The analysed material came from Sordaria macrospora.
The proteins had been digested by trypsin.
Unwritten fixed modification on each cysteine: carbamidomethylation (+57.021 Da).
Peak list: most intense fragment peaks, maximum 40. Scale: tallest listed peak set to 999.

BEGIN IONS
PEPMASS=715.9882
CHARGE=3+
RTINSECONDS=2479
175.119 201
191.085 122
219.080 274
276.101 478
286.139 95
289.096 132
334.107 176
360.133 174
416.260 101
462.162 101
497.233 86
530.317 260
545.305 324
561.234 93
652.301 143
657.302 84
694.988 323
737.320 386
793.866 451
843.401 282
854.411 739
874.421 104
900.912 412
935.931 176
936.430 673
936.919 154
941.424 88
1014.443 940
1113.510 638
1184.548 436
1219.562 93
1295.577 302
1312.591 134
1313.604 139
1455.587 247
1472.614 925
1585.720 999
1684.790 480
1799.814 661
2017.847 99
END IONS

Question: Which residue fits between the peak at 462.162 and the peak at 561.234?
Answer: That is a gap of 99.072, so it matches valine (V) (residue mass 99.068).

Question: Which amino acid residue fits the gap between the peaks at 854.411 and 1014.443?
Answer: The gap is 160.032, which matches cysteine (C) with carbamidomethylation, residue mass 160.031.

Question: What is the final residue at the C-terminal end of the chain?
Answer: Arginine [R].

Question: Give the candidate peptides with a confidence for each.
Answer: GAM[+15.9949]ADVLCQAVCHGDEAAVR
Match probability: 0.99
Runners-up: none

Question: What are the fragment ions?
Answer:
1585.720 y14
1014.443 y9
854.411 y8
1799.814 y16
1113.510 y10
1684.790 y15
276.101 b3
1184.548 y11
545.305 y5
1295.577 y12-NH3
219.080 internal AM[+15.9949]
175.119 y1
935.931 y17²⁺
334.107 internal M[+15.9949]AD
360.133 internal CQA
289.096 internal CQ
191.085 internal AM[+15.9949]-CO
416.260 y4
462.162 b5
286.139 internal ADV
561.234 b6
497.233 b6-CH4SO

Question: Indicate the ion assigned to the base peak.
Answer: The signal at m/z 1585.720 corresponds to y14, namely the last 14 residues (LCQAVCHGDEAAVR), charge 1+.

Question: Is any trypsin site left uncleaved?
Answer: None present.

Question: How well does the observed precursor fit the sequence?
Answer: +1.2 ppm, based on a calculated m/z of 715.9873.